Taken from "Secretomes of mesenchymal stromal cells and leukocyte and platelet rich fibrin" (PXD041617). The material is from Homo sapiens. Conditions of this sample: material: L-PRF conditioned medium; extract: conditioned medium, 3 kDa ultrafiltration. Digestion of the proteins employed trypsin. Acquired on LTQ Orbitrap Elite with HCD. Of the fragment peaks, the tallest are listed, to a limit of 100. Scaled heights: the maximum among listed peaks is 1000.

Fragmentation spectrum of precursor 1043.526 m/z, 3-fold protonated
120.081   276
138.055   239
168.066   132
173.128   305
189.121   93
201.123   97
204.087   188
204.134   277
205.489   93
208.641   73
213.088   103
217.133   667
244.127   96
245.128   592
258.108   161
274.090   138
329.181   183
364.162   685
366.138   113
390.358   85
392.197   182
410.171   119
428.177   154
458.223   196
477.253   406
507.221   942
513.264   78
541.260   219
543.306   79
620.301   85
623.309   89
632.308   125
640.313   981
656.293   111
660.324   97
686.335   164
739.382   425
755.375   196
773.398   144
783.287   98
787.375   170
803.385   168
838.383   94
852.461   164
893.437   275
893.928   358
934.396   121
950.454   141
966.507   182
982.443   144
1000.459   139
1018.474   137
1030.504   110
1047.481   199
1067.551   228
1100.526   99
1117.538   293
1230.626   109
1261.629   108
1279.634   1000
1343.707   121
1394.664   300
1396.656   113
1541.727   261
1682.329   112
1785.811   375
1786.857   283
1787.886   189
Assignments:
y2 +GK: 204.134
y3 +C[Carbamidomethyl]: 364.162
y4 +L: 477.253
y5 +Y: 640.313
y6 +V: 739.382
y7 +I: 852.461
y8 +N: 966.507
y9 +T: 1067.551
y11 +PD: 1279.634
y12 +D: 1394.664
y13 +F: 1541.727
y15²⁺ +PF: 893.437
b2 +SL: 201.123
b3 +Q: 329.181
b4 +E: 458.223
b6 +LD: 686.335
b7 +T: 787.375
b10 +SSG: 1018.474
b11 +V: 1117.538
b12 +L: 1230.626
b13 +L: 1343.707
y11-H2O: 1261.629
b10-H2O: 1000.459
a2: 173.128
internal DP: 213.088
internal PF-CO: 217.133
internal SGV: 244.127
internal PF: 245.128
internal QE: 258.108
internal PFF: 392.197
internal FFD: 410.171
internal PDTN: 428.177
internal PFFD: 507.221
internal PDTNI: 541.260
immonium F: 120.081
Proposed sequence: SLQELDTSSGVLLPFFDPDTNIVYLC[Carbamidomethyl]GK (confidence 99%)
Molecular formula: C141H218N32O46S; Theoretical neutral mass: 3127.5424 Da; From protein: Coronin-1A (CORO1A, P31146); Protein's organism: Homo sapiens; Precursor neutral mass: 3127.556 Da; Specificity: one end was not made by the enzyme; Residues whose order the peaks leave open: S1-L2, L5-D6, S8-G10, P14-F15, P18-D19, G27-K28